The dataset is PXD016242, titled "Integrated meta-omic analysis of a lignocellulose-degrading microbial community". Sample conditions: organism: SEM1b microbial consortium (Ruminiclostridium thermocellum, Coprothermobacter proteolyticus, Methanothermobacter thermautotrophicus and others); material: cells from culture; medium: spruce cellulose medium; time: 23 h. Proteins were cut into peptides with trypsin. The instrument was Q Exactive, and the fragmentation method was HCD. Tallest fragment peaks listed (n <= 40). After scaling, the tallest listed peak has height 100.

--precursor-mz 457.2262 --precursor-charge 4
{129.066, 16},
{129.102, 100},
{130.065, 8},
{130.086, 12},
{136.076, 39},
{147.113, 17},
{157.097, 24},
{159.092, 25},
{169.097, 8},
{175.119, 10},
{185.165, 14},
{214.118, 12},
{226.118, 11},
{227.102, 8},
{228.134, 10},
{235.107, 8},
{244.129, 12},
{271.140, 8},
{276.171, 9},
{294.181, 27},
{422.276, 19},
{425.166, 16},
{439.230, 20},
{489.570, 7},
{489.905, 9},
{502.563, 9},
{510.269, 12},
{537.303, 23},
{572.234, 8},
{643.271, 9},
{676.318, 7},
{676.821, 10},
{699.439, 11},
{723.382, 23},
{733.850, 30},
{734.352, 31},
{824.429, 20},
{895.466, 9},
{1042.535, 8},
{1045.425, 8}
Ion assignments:
- 147.113: y1
- 294.181: y2
- 422.276: y3
- 537.303: y4
- 723.382: y5
- 824.429: y6
- 895.466: y7
- 1042.535: y8
- 129.066: b2
- 228.134: b3
- 439.230: b5
- 129.102: y1-H2O
- 130.086: y1-NH3
- 276.171: y2-H2O
- 733.850: y12-H2O²⁺
- 157.097: int. GV
- 214.118: int. VN
- 227.102: int. PE
- 244.129: int. DK
- 271.140: int. GVN
- 159.092: immonium W
- 734.352: y12-H2O²⁺ isotope
Shortlist:
  AGVNPETDFATWDKFK (99%)
Elemental formula: C84H120N20O26
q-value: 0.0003
Protein match: Extracellular solute-binding protein family 1 (Cthe_1020, A3DE73)
Taxon: Acetivibrio thermocellus
Precursor neutral mass: 1824.876 Da